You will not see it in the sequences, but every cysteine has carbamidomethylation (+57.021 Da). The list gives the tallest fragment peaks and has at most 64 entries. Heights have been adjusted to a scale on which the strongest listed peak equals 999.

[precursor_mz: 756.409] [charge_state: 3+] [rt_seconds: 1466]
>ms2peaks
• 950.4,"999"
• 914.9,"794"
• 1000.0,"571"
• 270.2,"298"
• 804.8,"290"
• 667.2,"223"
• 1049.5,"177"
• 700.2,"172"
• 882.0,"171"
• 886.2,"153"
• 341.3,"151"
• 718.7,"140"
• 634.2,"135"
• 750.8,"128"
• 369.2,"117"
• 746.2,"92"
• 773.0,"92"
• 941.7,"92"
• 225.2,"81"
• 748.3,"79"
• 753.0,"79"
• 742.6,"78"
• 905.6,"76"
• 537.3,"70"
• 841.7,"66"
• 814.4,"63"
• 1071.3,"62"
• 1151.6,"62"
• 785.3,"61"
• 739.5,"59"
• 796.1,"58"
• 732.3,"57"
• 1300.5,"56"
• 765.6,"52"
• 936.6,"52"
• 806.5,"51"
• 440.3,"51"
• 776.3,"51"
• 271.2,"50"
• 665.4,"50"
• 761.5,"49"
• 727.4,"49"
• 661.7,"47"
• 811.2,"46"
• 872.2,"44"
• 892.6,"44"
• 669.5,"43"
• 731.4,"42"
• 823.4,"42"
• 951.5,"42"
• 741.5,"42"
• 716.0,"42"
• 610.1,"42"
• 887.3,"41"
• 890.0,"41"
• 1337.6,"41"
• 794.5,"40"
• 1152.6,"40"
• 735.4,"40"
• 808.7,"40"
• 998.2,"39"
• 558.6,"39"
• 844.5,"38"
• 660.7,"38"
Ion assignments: y20++ (950.4); y19++ (914.9); y21++ (1000.0); b3+ (270.2); y17++ (804.8); y22++ (1049.5); y22+++ (700.2); y18++ (886.2); a4+ (341.3); y15++ (718.7); y20+++ (634.2); precursor-H2O+++ (750.8); b4+ (369.2); y5+ (537.3); b9-H2O+ (814.4); y12+ (1151.6); y9+ (936.6); b5+ (440.3); y6+ (665.4); y7-NH3+ (761.5); y12+ 13C (1152.6)
Hits: {"VAVVAGYGDVGKGSAASLKAFGSR": "99%"}
Modifications: none | Monoisotopic mass: 2266.2070 Da | Matched intensity: 64% | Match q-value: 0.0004 | Protein match: Adenosylhomocysteinase (ahcy-1, P27604) | Residues the ladder does not order: V1-A2, G8-D9, V10-K12, G13-A15, A16-L18, A20-R24

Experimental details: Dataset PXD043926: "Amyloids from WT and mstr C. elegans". Species sampled: Caenorhabditis elegans. Experimental condition: strain: N2; genotype: wild type; material: whole worms; time: young adult; extract: amyloid enrichment (water-recovered, NaCl-precipitated insoluble fraction). The digesting enzyme was trypsin. Acquisition: HCD on Orbitrap Fusion Lumos. Expect fragment mass errors of up to 0.5 m/z.